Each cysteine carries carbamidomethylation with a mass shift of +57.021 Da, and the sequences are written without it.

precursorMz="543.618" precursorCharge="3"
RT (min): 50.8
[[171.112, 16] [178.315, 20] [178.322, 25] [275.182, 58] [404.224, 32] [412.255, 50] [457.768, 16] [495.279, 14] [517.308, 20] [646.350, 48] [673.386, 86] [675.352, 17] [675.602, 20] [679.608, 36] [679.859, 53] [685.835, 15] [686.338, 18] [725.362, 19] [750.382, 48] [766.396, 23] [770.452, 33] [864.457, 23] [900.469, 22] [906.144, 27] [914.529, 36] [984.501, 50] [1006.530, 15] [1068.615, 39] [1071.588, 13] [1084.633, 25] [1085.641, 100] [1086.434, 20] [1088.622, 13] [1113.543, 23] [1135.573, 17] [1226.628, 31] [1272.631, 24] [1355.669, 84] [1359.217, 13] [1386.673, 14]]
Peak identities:
495.279	z4+
766.396	z7+
984.501	z9+
1113.543	z10+
1226.628	z11+
1355.669	z12+
275.182	c2+
404.224	c3+
517.308	c4+
646.350	c5+
864.457	c7+
1006.530	c9+
1135.573	c10+
1272.631	c11+
1386.673	c12+
750.382	c13++
Candidates:
1. RTELEAFAAEHNLK [toss-up, 50%]
2. RTELEAFAAEHNIK [toss-up, 50%]
The sequence fits with Ile and with Leu.

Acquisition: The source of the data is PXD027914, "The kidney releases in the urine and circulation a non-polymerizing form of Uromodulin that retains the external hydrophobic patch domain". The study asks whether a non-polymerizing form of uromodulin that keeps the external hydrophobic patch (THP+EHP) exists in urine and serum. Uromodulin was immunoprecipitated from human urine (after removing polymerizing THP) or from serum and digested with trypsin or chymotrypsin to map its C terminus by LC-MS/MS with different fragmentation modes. Conditions of this sample: organism: Homo sapiens; method: Orbitrap Fusion Lumos, trypsin digest, EThcD. The protein sample was treated with trypsin for digestion. Precursors were fragmented using EThcD.